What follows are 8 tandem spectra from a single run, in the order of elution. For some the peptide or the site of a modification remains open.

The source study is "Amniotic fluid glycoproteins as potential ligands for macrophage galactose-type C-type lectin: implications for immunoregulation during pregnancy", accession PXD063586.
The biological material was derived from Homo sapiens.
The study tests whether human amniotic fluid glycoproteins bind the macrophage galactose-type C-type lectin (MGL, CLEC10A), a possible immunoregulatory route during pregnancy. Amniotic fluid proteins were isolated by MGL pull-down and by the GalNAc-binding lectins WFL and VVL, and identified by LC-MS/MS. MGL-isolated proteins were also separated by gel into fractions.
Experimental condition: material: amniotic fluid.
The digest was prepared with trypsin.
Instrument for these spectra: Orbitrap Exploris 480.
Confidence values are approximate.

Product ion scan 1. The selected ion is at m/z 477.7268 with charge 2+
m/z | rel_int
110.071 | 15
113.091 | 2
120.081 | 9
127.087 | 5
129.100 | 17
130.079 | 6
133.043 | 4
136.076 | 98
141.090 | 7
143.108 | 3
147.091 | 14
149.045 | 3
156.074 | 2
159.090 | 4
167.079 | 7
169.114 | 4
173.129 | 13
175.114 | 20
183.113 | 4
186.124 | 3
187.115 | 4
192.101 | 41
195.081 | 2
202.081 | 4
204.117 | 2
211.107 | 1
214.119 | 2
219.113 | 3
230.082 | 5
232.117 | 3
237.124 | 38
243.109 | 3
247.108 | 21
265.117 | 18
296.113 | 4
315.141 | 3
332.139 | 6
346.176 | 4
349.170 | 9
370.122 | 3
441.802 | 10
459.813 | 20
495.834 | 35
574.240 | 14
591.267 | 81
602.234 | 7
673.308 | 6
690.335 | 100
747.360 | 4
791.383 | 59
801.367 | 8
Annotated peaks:
* 133.043 = imm C(cam)
* 136.076 = imm Y
* 186.124 = internal-VN-CO
* 214.119 = internal-VN
* 237.124 = a2
* 243.109 = internal-NQ
* 247.108 = b2-H2O
* 265.117 = b2
* 332.139 = y2-NH3
* 346.176 = b3-H2O
* 574.240 = y4-NH3
* 591.267 = y4
* 673.308 = y5-NH3
* 690.335 = y5
* 791.383 = y6
Best candidate: YTVNQC[Carbamidomethyl]R[Methyl] (confidence 90%)
Share of listed intensity explained: 60%
Cleavages seen: 3 of 6

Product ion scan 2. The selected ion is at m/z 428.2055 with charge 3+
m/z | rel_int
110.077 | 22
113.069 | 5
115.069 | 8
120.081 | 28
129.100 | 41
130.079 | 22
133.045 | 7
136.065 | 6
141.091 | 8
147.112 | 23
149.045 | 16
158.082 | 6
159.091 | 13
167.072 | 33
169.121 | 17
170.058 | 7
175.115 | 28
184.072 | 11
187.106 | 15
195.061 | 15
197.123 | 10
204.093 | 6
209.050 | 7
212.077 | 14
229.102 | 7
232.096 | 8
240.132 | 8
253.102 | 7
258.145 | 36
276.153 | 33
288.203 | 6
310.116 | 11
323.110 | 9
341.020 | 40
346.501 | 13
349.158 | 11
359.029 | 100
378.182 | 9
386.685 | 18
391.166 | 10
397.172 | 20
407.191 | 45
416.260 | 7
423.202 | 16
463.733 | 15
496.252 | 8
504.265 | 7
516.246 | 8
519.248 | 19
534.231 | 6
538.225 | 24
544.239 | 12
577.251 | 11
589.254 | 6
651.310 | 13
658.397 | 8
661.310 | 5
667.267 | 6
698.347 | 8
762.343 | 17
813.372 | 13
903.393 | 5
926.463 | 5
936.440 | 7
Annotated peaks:
* 147.112 = y1
* 258.145 = y2-H2O
* 276.153 = y2
* 407.191 = y6++
* 423.202 = internal-IDH[Carbamidomethyl]
* 463.733 = y7++
* 504.265 = y4
* 519.248 = y8-NH3++
* 538.225 = internal-DH[Carbamidomethyl]ID
* 698.347 = y5
* 813.372 = y6
* 926.463 = y7
Best candidate: NNQIDH[Carbamidomethyl]IDEK (confidence 70%)

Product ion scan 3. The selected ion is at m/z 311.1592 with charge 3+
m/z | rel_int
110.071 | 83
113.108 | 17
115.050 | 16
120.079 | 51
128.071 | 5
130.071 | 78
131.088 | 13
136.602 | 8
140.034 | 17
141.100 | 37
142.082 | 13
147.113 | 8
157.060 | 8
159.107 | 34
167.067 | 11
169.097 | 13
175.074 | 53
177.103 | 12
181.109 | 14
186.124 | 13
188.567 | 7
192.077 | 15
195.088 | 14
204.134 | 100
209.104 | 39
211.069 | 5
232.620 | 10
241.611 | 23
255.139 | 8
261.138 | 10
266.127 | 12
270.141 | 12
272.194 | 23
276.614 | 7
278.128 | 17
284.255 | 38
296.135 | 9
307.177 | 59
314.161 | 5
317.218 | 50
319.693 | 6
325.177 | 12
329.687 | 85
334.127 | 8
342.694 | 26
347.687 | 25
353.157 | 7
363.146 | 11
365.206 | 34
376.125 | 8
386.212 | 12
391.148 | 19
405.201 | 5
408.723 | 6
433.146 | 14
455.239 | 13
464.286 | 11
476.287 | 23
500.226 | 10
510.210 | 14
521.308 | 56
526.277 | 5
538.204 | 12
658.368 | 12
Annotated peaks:
* 110.071 = imm H
* 120.079 = imm F
* 186.124 = y1-H2O
* 204.134 = y1
* 266.127 = internal-AHG
* 296.135 = internal-SAH
* 317.218 = y2
* 329.687 = y5++
* 353.157 = internal-SAHG
* 365.206 = y6++
* 408.723 = y7++
* 455.239 = internal-HGFL
* 464.286 = y3
* 521.308 = y4
* 658.368 = y5
Best candidate: DSAHGFLK[Carbamidomethyl] (confidence 75%)

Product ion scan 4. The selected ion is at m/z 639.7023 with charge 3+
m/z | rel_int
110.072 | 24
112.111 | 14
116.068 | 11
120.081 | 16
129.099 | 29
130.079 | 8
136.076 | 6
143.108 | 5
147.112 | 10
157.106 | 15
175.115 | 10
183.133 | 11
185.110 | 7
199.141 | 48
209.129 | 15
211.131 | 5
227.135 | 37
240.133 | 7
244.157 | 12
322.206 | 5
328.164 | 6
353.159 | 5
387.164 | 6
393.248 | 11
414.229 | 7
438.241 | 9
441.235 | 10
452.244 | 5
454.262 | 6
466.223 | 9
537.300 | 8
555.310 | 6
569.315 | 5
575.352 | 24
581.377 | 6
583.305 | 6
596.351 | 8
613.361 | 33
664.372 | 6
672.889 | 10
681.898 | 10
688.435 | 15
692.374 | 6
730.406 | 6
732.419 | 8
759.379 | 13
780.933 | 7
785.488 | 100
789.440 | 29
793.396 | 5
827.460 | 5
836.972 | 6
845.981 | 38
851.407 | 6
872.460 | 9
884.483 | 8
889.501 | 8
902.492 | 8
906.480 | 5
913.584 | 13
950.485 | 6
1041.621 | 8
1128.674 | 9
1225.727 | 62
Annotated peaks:
* 110.072 = imm H
* 112.111 = a1
* 199.141 = a2
* 209.129 = b2-H2O
* 227.135 = b2
* 353.159 = internal-NTH
* 393.248 = y7++
* 454.262 = b4
* 537.300 = b5-H2O
* 555.310 = b5
* 575.352 = y5
* 613.361 = y11++
* 672.889 = y12-H2O++
* 681.898 = y12++
* 688.435 = y6
* 692.374 = b6
* 732.419 = y13++
* 780.933 = y14-NH3++
* 785.488 = y7
* 836.972 = y15-H2O++
* 845.981 = y15++
* 889.501 = y16++
* 913.584 = y8
* 1128.674 = y10
* 1225.727 = y11
Best candidate: [Delta:H(2)C(2)]-LSINTHPSQKPLSITVR (confidence 85%)
Share of listed intensity explained: 60%
Cleavages seen: 10 of 16

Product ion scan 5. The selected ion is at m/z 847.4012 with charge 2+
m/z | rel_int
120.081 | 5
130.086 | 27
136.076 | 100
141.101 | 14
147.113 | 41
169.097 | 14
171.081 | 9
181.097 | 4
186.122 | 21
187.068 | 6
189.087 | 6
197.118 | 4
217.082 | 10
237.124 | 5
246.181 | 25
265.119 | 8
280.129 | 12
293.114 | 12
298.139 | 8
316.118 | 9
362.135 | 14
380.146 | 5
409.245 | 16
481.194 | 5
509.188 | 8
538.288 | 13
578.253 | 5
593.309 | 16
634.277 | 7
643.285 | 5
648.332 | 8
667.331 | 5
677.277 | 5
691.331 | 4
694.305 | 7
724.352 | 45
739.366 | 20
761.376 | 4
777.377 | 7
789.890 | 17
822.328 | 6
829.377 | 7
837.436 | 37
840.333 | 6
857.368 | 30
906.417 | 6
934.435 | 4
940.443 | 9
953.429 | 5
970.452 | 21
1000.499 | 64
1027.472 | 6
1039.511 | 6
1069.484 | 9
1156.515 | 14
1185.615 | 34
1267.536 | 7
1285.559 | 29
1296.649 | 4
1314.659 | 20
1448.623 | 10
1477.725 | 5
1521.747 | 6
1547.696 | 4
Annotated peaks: no assignments
Best candidate: unassigned

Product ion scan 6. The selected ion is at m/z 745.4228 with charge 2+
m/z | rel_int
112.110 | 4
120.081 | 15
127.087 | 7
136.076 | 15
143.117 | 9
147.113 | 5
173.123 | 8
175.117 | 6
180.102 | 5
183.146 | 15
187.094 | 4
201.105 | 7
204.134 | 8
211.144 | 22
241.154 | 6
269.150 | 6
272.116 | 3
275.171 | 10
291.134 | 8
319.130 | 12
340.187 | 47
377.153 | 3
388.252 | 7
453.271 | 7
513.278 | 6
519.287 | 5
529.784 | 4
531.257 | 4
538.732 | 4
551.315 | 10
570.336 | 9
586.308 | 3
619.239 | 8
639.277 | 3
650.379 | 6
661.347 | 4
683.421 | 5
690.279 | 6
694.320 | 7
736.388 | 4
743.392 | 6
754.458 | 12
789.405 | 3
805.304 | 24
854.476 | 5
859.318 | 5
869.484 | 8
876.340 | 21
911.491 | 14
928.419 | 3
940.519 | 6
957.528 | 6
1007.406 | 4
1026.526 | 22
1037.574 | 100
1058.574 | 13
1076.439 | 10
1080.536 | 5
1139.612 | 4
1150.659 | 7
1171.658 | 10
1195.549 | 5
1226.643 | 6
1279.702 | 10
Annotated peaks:
* 175.117 = y1
* 211.144 = b2
* 340.187 = b3
* 453.271 = b4
* 519.287 = y10++
* 570.336 = y5
* 683.421 = y6
* 736.388 = b7
* 754.458 = y7
* 869.484 = y8
* 940.519 = y9
* 1037.574 = y10
* 1150.659 = y11
* 1279.702 = y12
Best candidate: [Delta:H(2)C(2)]-LAELPADALGPLQR (confidence 85%)
Share of listed intensity explained: 39%
Cleavages seen: 9 of 13

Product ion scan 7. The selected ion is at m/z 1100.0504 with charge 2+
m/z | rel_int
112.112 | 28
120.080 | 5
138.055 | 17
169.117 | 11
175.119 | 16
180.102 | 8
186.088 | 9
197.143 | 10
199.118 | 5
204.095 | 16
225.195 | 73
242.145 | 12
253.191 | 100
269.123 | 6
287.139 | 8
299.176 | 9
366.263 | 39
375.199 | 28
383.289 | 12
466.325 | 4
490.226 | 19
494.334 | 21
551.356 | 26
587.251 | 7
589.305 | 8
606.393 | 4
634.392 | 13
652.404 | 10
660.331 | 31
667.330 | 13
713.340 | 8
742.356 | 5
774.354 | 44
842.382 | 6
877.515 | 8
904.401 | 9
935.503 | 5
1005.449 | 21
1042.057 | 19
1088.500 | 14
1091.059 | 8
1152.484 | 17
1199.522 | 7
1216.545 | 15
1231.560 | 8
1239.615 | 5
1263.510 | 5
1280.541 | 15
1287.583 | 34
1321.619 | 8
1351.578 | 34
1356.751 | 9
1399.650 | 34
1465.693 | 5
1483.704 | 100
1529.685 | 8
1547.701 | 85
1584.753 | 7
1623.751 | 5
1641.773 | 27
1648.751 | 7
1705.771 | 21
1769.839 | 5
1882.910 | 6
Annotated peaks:
* 112.112 = a1
* 175.119 = y1
* 186.088 = internal-QG
* 225.195 = a2
* 253.191 = b2
* 287.139 = y2-NH3
* 375.199 = y3
* 490.226 = y4
* 494.334 = b4
* 551.356 = b5
* 634.392 = b6-H2O
* 652.404 = b6
* 660.331 = y6
* 742.356 = y14-CH4SO++
* 774.354 = y14++
* 904.401 = y8
* 1005.449 = y9
* 1152.484 = y10
* 1216.545 = y11-CH4SO
* 1263.510 = y11-NH3
* 1280.541 = y11
* 1287.583 = y12-CH4SO
* 1351.578 = y12
* 1483.704 = y14-CH4SO
* 1529.685 = y14-H2O
* 1547.701 = y14
* 1584.753 = y15-CH4SO
* 1641.773 = y16-CH4SO
* 1648.751 = y15
* 1705.771 = y16
* 1769.839 = y17-CH4SO
* 1882.910 = y18-CH4SO
Best candidate: [Delta:H(2)C(2)]-ILLQGTPVAQM[Oxidation]TEDAVDAER (confidence 80%)

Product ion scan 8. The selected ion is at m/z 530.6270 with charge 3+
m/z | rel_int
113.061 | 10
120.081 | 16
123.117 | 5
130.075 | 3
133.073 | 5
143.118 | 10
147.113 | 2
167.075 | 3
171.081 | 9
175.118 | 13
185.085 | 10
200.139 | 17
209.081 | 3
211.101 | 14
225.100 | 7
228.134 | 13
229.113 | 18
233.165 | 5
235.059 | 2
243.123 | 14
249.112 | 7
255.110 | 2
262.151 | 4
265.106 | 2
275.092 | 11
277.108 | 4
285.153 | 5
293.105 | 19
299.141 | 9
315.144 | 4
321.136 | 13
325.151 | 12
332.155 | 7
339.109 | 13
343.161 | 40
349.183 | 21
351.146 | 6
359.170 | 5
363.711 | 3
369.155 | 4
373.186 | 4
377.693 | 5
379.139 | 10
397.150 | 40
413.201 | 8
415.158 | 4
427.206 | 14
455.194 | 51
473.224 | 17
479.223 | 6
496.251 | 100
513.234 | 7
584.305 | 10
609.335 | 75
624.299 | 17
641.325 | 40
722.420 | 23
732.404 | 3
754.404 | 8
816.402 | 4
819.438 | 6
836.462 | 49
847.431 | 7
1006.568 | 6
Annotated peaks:
* 120.081 = imm F
* 175.118 = y1
* 200.139 = internal-NI-CO
* 228.134 = internal-NI
* 262.151 = y2
* 285.153 = internal-GIN
* 325.151 = b3-H2O
* 332.155 = y3-NH3
* 343.161 = b3
* 349.183 = y3
* 479.223 = y4-NH3
* 496.251 = y4
* 584.305 = b5
* 609.335 = y5
* 624.299 = b6-NH3
* 641.325 = b6
* 722.420 = y6
* 754.404 = b7
* 819.438 = y7-NH3
* 836.462 = y7
* 1006.568 = y9
Best candidate: [Delta:H(2)C(2)]-TTNIQGINLLFSSR (confidence 85%)
Share of listed intensity explained: 55%
Cleavages seen: 10 of 13